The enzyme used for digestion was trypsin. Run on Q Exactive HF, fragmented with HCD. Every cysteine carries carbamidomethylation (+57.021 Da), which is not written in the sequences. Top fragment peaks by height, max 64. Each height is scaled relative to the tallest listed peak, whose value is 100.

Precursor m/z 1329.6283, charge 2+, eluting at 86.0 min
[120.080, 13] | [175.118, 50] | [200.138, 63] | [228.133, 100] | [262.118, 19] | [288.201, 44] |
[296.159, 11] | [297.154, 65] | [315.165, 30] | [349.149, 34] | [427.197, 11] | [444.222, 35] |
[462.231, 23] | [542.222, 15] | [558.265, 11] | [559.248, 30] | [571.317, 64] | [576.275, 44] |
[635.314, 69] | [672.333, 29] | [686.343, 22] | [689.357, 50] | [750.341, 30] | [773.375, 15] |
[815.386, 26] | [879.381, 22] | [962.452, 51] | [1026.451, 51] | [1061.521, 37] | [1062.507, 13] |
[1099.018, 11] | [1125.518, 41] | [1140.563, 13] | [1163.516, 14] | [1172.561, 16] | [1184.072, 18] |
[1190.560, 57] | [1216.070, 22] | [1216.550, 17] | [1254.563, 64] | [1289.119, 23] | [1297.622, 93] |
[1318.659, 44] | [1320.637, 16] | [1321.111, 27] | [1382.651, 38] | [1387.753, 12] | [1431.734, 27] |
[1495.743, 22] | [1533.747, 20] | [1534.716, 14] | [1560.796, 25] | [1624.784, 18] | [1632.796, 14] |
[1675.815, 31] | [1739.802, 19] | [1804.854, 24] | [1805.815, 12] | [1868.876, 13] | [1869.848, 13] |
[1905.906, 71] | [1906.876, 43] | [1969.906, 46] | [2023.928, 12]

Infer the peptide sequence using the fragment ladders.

The precursor at m/z 1329.6283, charge 2+, has a neutral mass of 2657.242 Da.

y ladder (C-terminus first), start = water + proton (19.018):
y1 175.118: +156.100 = R
y2 288.201: +113.083 = L/I
y ion 635.314: +347.113 = a gap, left open
y ion 750.341: +115.027 = D
y ion 879.381: +129.040 = E
y ion 1026.451: +147.070 = F
y ion 1125.518: +99.067 = V
y ion 1254.563: +129.045 = E
y ion 1382.651: +128.088 = K
y ion 1495.743: +113.092 = L/I
y ion 1624.784: +129.041 = E
y ion 1739.802: +115.018 = D
y ion 1969.906: +230.104 = a gap, perhaps E + T, or M + V
Delta (MH+ - last y): 688.34 = a gap, left open

b ions: N-terminus first, starting mass one proton (1.007):
b2 228.133: +227.126 = a gap, perhaps A + R, or L/I + N, or Q + V
b3 315.165: +87.032 = S
b4 462.231: +147.066 = F
b5 576.275: +114.044 = N
b6 689.357: +113.082 = L/I
b ion 1163.516: +474.159 = a gap, left open
b ion 1533.747: +370.231 = a gap, left open
b ion 1632.796: +99.049 = V
b ion 2023.928: +391.132 = a gap, left open

Combined: {227.126}SFNL{230.104}DELKEVFED{347.113}LR. These steps give only the mass of each gap. Each L may be isoleucine.

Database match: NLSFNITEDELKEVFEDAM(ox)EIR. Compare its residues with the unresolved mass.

227.126 Da is NL, whose residues add up to 227.127.
230.104 Da is TE, whose residues add up to 230.090.
347.113 Da is AM(ox)E, whose residues add up to 347.115.
Total: 2657.253 Da calculated, 2657.242 Da from the precursor.

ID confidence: 99%
Labelled peaks:
ion	m/z
immonium F	120.080
y1	175.118
a2	200.138
b2	228.133
int(FN)	262.118
y2	288.201
b3-H2O	297.154
b3	315.165
int(SFN)	349.149
b4-H2O	444.222
b4	462.231
b5-H2O	558.265
b5-NH3	559.248
y5-CH4SO	571.317
b5	576.275
y5	635.314
b6-NH3	672.333
y6-CH4SO	686.343
b6	689.357
y6	750.341
b7-NH3	773.375
y7-CH4SO	815.386
y7	879.381
y8-CH4SO	962.452
y8	1026.451
y9-CH4SO	1061.521
y18 2+	1099.018
y9	1125.518
b10	1163.516
y19 2+	1172.561
y20-CH4SO 2+	1184.072
y10-CH4SO	1190.560
y20 2+	1216.070
y10	1254.563
parent-CH4SO 2+	1297.622
y11-CH4SO	1318.659
parent-H2O 2+	1320.637
parent-NH3 2+	1321.111
y11	1382.651
y12-CH4SO	1431.734
y12	1495.743
b13	1533.747
y13	1624.784
b14	1632.796
y14-CH4SO	1675.815
y14	1739.802
y15-CH4SO	1804.854
y15	1868.876
y16-CH4SO	1905.906
y16	1969.906
b17	2023.928